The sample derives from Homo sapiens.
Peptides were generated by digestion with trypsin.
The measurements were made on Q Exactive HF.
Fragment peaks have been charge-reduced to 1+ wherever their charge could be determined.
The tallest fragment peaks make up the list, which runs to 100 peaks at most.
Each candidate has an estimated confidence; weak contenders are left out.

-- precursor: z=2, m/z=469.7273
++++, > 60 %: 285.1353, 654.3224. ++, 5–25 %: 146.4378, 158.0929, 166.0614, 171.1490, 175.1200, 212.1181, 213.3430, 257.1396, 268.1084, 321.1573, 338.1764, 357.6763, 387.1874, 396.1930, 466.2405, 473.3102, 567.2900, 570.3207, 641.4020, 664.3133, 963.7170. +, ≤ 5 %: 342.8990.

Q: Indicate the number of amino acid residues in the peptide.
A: Number of residues: 8.

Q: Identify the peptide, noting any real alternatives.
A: FHSTGAYR
Match probability: 0.99

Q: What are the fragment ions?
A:
  654.3224 y6
  285.1353 b2
  257.1396 a2
  175.1200 y1
  567.2900 y5
  321.1573 y2-17
  387.1874 y7-18(2+)
  396.1930 y7(2+)
  158.0929 y1-17
  466.2405 y4
  338.1764 y2